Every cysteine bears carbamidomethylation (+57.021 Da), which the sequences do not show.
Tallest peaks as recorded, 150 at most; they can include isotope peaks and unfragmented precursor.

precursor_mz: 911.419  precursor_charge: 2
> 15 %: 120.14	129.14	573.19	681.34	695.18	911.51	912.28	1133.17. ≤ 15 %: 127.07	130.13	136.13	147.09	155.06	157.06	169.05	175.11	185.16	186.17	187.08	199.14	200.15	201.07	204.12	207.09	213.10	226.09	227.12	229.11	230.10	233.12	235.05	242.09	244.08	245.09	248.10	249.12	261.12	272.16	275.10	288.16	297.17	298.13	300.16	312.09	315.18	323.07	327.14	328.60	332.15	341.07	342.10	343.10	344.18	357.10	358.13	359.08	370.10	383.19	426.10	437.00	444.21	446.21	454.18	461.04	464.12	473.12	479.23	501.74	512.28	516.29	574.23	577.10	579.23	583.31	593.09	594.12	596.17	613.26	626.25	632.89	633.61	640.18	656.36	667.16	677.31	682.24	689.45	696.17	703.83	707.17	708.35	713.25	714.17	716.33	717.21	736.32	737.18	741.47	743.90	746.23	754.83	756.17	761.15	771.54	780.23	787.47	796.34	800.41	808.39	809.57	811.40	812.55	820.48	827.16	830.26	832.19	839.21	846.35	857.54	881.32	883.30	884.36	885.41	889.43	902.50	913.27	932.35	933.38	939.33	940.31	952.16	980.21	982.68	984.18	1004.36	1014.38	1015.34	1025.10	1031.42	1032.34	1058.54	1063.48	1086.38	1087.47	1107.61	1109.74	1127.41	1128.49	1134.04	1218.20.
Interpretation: [Gln->pyro-Glu]-QSDFPHLMFYGPSGAGK (99%)
Mods: cyclisation to pyroglutamate on the N-terminus; Matched intensity: 26%; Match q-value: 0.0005; Protein: Replication factor C subunit 3 (RfC38, Q7KLW6); Taxon: Drosophila melanogaster; Order taken from the database: Q1-S2, D3-F4, P5-H6, P12-S13
Identified fragments: 120.14: imm(F), 129.14: y1-H2O, 136.13: imm(Y), 147.09: y1, 199.14: b2, 204.12: y2, 275.10: y3, 332.15: y4, 461.04: b4, 516.29: y6, 573.19: y7, 574.23: y7 isotope, 677.31: b6-H2O, 681.34: y13^2+, 695.18: b6, 736.32: y8, 737.18: y8 isotope, 808.39: b7, 809.57: b7 isotope, 883.30: y9, 902.50: parent-H2O^2+, 939.33: b8, 940.31: b8 isotope, 1014.38: y10, 1015.34: y10 isotope, 1086.38: b9, 1127.41: y11, 1128.49: y11 isotope

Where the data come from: Species listed for the study: Drosophila melanogaster and Homo sapiens. Sample conditions: strain: S2. Digestion was done with trypsin. Data acquired on Orbitrap Fusion. Expect fragment mass errors of up to 0.5 m/z.